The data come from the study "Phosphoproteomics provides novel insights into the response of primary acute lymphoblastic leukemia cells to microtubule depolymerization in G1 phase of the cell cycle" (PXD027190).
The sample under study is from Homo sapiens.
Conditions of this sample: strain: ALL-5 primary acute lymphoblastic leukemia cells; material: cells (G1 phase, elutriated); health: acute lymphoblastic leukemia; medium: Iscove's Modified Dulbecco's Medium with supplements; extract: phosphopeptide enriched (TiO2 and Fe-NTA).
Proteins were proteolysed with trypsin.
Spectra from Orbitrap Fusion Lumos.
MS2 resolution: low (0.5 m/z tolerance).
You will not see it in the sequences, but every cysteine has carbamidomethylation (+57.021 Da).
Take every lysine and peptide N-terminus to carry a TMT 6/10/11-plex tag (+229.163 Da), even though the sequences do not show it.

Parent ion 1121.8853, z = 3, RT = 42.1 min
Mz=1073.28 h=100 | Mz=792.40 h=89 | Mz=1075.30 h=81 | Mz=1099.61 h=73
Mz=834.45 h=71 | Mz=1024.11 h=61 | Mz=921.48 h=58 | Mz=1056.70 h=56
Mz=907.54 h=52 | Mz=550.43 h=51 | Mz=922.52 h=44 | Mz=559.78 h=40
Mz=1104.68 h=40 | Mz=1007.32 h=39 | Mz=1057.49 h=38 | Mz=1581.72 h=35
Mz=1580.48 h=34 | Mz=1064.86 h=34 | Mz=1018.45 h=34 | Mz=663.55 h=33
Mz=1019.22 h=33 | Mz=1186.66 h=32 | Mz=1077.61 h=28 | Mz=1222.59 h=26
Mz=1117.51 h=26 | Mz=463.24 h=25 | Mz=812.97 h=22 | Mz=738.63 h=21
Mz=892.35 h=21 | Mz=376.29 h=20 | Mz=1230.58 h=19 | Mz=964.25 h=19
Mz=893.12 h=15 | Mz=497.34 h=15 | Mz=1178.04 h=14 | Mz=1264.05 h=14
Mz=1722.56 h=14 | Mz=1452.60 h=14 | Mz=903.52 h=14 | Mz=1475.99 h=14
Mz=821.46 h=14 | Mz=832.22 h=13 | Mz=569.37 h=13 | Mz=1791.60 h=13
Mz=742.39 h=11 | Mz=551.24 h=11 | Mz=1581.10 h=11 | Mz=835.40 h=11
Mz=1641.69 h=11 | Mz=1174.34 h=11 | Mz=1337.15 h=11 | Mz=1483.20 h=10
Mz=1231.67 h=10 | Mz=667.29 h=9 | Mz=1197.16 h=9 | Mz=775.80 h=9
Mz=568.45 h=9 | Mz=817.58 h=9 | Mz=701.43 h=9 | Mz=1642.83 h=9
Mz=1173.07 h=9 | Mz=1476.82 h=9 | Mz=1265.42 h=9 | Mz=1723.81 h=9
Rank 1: VSTTTDSPVS(ph)PAQAAS(ph)PFIPLDELSSK
ID confidence: moderate, 80%
Alternative assignments: VSTTTDS(ph)PVSPAQAAS(ph)PFIPLDELSSK (very low, 20%)
Protein: PPP2R1A-PPP2R2A-interacting phosphatase regulator 1 (PABIR1, Q96E09)
Observed mass: 3362.634 Da
Peak assignments (best match): 376.29 y1, 463.24 y2, 550.43 y3, 551.24 y3 13C, 663.55 y4, 701.43 b5-H2O, 792.40 y5, 812.97 b15-H3PO4²⁺, 817.58 b14-H2O²⁺, 821.46 y12²⁺, 834.45 b6, 835.40 b6 13C, 892.35 y14²⁺, 903.52 b7-H2O, 907.54 y6, 921.48 b7, 1018.45 b8, 1075.30 b19-H3PO4²⁺ or y18-H3PO4²⁺, 1099.61 b9-H2O or y8-H2O, 1117.51 y8 or b9, 1186.66 b10-H3PO4, 1222.59 y20²⁺, 1230.58 y9, 1231.67 y9 13C, 1265.42 y21²⁺, 1452.60 b12, 1580.48 b13, 1641.69 y12, 1642.83 y12 13C